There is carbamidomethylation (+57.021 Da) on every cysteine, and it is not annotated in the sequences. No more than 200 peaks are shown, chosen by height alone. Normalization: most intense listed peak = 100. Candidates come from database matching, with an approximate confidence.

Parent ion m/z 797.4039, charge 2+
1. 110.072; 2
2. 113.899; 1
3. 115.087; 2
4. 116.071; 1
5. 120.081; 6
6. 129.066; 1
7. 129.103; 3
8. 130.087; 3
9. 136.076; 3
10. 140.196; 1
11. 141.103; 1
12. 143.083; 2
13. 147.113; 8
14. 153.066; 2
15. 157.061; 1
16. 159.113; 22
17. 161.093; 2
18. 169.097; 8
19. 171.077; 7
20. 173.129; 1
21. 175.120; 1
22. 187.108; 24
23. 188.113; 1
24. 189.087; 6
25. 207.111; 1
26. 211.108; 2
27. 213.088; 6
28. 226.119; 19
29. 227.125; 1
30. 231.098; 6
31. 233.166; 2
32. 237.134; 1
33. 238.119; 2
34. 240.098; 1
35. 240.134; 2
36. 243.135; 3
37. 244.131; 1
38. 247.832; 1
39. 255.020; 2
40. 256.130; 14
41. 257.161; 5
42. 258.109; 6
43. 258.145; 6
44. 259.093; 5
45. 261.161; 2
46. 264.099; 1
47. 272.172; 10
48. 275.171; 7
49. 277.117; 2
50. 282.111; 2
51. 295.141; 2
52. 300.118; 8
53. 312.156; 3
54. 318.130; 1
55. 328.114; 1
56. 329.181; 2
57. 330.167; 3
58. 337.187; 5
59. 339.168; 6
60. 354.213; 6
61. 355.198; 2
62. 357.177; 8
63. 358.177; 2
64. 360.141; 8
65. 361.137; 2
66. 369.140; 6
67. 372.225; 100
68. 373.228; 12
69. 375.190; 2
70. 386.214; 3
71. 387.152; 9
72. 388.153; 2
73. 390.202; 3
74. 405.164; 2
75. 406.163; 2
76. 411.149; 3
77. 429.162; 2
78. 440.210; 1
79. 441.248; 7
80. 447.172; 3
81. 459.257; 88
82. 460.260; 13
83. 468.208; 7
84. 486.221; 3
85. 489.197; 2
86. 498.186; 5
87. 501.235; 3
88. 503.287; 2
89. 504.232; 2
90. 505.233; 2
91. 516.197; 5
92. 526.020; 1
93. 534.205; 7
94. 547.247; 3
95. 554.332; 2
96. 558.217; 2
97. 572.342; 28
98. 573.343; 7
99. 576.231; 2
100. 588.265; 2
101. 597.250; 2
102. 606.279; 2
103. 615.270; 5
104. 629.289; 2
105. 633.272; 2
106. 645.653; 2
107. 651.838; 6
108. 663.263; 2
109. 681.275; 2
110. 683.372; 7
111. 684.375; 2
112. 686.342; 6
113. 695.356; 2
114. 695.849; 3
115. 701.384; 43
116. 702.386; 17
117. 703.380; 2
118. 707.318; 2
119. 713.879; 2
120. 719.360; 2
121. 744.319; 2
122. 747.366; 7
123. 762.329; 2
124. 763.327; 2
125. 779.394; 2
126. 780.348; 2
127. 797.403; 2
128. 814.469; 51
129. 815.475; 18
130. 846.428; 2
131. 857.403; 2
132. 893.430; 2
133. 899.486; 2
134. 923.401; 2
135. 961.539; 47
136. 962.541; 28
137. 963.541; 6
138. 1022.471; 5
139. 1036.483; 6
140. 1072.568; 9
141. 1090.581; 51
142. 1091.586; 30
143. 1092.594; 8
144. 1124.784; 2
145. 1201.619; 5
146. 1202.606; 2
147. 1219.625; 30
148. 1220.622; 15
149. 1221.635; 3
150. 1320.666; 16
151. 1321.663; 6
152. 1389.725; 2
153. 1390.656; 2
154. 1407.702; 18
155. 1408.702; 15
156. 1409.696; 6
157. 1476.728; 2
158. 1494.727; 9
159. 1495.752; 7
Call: VSSTEEFLELSPQK
Probability correct: 99%
Formula: C70H112N16O26 | Calculated mass: 1592.7934 Da | Precursor error: -0.1 ppm | Share of listed intensity explained: 83% | Bonds covered: 13 of 13 | Taxon: Homo sapiens | Measured neutral mass: 1592.793 Da | Residues whose order the peaks leave open: none
Fragment matches:
mz,ion
120.081,F immonium
129.103,y1-H2O
130.087,y1-NH3
147.113,y1
159.113,a2
161.093,int(ST-CO)
169.097,b2-H2O
171.077,int(ST-H2O)
187.108,b2
188.113,b2 isotope
189.087,int(ST)
213.088,int(TE-H2O)
226.119,int(PQ)
227.125,int(PQ) isotope
231.098,int(TE)
233.166,int(FL-CO)
243.135,int(LE)
256.130,b3-H2O
257.161,y2-H2O
258.145,y2-NH3
259.093,int(EE)
261.161,int(FL)
275.171,y2
277.117,int(EF)
300.118,int(STE-H2O)
312.156,int(ELS-H2O)
318.130,int(STE)
330.167,int(ELS)
354.213,y3-H2O
355.198,y3-NH3
357.177,b4-H2O
358.177,b4-H2O isotope
360.141,int(TEE)
372.225,y3
373.228,y3 isotope
375.190,b4
388.153,int(EEF-H2O)
390.202,int(EFL)
405.164,int(SSTE)
406.163,int(EEF)
441.248,y4-H2O
447.172,int(STEE)
459.257,y4
460.260,y4 isotope
486.221,b5-H2O
503.287,int(FLEL)
504.232,b5
554.332,y5-H2O
572.342,y5
573.343,y5 isotope
633.272,b6
651.838,y11-H2O²⁺
683.372,y6-H2O
684.375,y6-H2O isotope
695.356,y12-H2O²⁺
695.849,y12-NH3²⁺
701.384,y6
702.386,y6 isotope
762.329,b7-H2O
763.327,b7-H2O isotope
780.348,b7
797.403,parent²⁺
814.469,y7
815.475,y7 isotope
893.430,b8
961.539,y8
962.541,y8 isotope
963.541,y8 2nd isotope
1022.471,b9
1072.568,y9-H2O
1090.581,y9
1091.586,y9 isotope
1092.594,y9 2nd isotope
1201.619,y10-H2O
1202.606,y10-NH3
1219.625,y10
1220.622,y10 isotope
1221.635,y10 2nd isotope
1320.666,y11
1321.663,y11 isotope
1407.702,y12
1408.702,y12 isotope
1409.696,y12 2nd isotope
1476.728,y13-H2O
1494.727,y13

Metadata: The sample analysed here came from Homo sapiens. Peptide fragmentation: HCD.